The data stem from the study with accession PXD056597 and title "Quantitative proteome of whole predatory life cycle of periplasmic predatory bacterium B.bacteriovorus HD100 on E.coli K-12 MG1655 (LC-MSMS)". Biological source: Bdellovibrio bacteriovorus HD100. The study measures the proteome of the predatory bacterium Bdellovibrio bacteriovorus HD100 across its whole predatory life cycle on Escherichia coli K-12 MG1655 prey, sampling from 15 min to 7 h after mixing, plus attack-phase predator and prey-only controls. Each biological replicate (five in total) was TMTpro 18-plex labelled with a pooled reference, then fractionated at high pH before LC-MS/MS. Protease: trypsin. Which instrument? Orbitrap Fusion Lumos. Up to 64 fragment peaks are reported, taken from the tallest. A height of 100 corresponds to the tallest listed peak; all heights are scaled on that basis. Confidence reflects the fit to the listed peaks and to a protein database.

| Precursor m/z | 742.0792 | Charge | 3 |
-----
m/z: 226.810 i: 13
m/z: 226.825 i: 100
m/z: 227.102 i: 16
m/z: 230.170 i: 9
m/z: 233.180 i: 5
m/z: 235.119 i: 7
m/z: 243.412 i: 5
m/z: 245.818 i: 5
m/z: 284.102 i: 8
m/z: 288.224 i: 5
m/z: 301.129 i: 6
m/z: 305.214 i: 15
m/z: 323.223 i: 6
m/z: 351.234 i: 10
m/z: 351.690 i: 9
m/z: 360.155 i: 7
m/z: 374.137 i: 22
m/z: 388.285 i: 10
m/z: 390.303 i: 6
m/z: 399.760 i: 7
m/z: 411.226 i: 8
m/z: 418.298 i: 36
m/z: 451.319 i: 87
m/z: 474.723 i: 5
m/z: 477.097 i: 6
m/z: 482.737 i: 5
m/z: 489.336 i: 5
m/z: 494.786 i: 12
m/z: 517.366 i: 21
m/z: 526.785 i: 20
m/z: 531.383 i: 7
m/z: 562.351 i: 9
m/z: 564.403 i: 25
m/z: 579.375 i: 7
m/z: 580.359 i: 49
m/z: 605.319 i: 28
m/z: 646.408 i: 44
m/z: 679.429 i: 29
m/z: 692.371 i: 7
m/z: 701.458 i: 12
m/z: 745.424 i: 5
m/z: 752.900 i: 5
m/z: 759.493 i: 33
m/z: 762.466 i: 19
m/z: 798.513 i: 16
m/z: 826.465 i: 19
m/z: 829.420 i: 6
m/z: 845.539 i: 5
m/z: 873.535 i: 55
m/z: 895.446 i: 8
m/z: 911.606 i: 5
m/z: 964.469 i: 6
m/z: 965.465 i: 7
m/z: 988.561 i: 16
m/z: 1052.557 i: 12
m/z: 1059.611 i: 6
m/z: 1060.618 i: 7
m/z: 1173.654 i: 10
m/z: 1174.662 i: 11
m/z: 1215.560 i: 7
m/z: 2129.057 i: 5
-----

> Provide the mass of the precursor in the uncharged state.
Computed: 2223.216 Da. Method: (m/z − 1.00728) × 3.

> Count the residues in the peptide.
Length: 14 residues.

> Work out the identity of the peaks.
451.319,y1+
564.403,y2+
701.458,y3+
351.234,y3++
798.513,y4+
399.760,y4++
911.606,y5+
605.319,b3+
964.469,b6+
360.155,internal PFD
305.214,cleaved tag
965.465,b6+ M+1

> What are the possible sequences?
[TMTpro]-GENPFDSYVLPHLK[TMTpro] (firm)